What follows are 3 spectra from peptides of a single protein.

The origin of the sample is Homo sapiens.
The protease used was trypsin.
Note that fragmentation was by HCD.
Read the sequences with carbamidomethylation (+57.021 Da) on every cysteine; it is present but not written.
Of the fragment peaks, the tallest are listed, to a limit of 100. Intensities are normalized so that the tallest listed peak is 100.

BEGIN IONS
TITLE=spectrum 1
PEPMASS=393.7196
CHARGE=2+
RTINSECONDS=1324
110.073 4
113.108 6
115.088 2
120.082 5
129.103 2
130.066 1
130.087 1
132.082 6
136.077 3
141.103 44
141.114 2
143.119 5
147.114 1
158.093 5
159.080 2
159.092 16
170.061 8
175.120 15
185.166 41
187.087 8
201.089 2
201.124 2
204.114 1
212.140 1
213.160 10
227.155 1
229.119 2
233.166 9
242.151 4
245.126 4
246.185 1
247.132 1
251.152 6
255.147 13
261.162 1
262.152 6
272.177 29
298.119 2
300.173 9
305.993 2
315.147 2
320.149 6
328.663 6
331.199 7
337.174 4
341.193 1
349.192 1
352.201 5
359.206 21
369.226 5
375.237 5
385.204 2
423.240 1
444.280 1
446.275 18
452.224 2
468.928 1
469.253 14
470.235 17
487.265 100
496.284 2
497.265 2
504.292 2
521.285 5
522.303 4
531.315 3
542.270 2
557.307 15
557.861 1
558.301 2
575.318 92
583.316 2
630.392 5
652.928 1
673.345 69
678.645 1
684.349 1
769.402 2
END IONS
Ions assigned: 158.093 (y1-NH3) | 159.092 (imm(W)) | 175.120 (y1) | 255.147 (y2-NH3) | 272.177 (y2) | 300.173 (b2) | 315.147 (int. WQ) | 328.663 (y5-NH3^2) | 337.174 (y5^2) | 341.193 (y3-H2O) | 359.206 (y3) | 385.204 (precursor-NH3^2) | 469.253 (y4-H2O) | 470.235 (y4-NH3) | 487.265 (y4) | 673.345 (y5)
Putative peptide: IWQSPR
Confidence in the match: 0.99

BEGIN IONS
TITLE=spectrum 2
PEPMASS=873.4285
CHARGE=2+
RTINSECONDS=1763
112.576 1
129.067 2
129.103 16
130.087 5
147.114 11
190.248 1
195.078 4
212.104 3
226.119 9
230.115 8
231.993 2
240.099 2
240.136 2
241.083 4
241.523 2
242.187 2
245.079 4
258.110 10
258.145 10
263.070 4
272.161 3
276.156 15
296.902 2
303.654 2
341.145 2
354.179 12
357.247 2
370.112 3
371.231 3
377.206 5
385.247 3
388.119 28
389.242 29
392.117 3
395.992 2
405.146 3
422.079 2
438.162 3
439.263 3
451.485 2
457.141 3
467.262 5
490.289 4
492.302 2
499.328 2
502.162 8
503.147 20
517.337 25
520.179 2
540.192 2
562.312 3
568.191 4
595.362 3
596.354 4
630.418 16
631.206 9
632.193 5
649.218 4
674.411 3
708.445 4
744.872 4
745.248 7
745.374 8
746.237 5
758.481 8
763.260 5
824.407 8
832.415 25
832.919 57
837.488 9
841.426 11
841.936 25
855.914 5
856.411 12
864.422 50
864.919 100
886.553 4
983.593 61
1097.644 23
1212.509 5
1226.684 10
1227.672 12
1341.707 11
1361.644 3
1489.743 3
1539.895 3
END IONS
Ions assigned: 129.103 (y1-H2O) | 130.087 (y1-NH3) | 147.114 (y1) | 212.104 (int. NP) | 226.119 (int. PQ) | 230.115 (a2) | 240.099 (b2-H2O) | 241.083 (b2-NH3) | 242.187 (int. LK) | 245.079 (int. DE) | 258.110 (b2) | 258.145 (y2-H2O) | 263.070 (int. M(ox)D) | 276.156 (y2) | 341.145 (b3-CH4SO) | 354.179 (int. PQQ) | 371.231 (y3-H2O) | 388.119 (b3-NH3) | 389.242 (y3) | 392.117 (int. EM(ox)D) | 405.146 (b3) | 467.262 (int. PQQL) | 492.302 (y8^2) | 499.328 (y4-H2O) | 502.162 (b4-H2O) | 503.147 (b4-NH3) | 517.337 (y4) | 595.362 (int. PQQLK) | 630.418 (y5) | 631.206 (b5-H2O) | 632.193 (b5-NH3) | 649.218 (b5) | 708.445 (int. PQQLKL) | 744.872 (y12^2) | 745.248 (b6-H2O) | 746.237 (b6-NH3) | 758.481 (y6) | 763.260 (b6) | 841.426 (precursor-CH4SO^2) | 864.422 (precursor-H2O^2) | 864.919 (precursor-NH3^2) | 983.593 (y8) | 1097.644 (y9) | 1226.684 (y10) | 1341.707 (y11)
Putative peptide: QEM(ox)DENPQQLKLEK
Confidence in the match: 0.99

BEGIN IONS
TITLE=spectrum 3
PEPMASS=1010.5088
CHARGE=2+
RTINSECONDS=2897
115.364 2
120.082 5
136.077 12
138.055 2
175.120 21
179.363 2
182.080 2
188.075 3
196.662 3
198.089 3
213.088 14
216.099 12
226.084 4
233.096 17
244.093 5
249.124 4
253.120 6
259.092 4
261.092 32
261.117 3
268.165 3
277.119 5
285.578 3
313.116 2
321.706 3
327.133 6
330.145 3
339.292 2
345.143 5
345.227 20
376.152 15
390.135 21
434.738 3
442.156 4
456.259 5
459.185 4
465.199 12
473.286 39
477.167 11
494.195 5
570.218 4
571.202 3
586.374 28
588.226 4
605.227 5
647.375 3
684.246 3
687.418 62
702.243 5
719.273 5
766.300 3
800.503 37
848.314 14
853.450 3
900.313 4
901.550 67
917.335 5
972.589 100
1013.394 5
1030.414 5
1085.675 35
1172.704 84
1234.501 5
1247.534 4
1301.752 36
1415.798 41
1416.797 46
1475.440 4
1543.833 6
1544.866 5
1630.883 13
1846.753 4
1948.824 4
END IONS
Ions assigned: 175.120 (y1) | 198.089 (int. SQ-H2O) | 216.099 (int. SQ) | 226.084 (int. NE-H2O) | 233.096 (a2) | 244.093 (int. NE) | 259.092 (int. EE) | 261.092 (b2) | 327.133 (int. ESQ-H2O) | 330.145 (int. SQN) | 345.143 (int. ESQ) | 345.227 (y3) | 390.135 (b3) | 456.259 (y4-NH3) | 459.185 (int. ESQN) | 473.286 (y4) | 477.167 (b4) | 586.374 (y5) | 605.227 (b5) | 687.418 (y6) | 702.243 (b6-NH3) | 719.273 (b6) | 800.503 (y7) | 848.314 (b7) | 901.550 (y8) | 917.335 (b8-H2O) | 972.589 (y9) | 1030.414 (b9-H2O) | 1085.675 (y10) | 1172.704 (y11) | 1301.752 (y12) | 1415.798 (y13) | 1416.797 (y13 13C) | 1630.883 (y15)
Putative peptide: MEESQNESLATLTIQGIR
Confidence in the match: 0.99

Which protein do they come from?
B-cell antigen receptor complex-associated protein beta chain (CD79B, P40259).

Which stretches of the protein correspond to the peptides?
IWQSPR (46-51), QEMDENPQQLKLEK (80-93), MEESQNESLATLTIQGIR (96-113).

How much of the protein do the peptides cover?
They cover 17% of the protein, 38 of its 229 residues.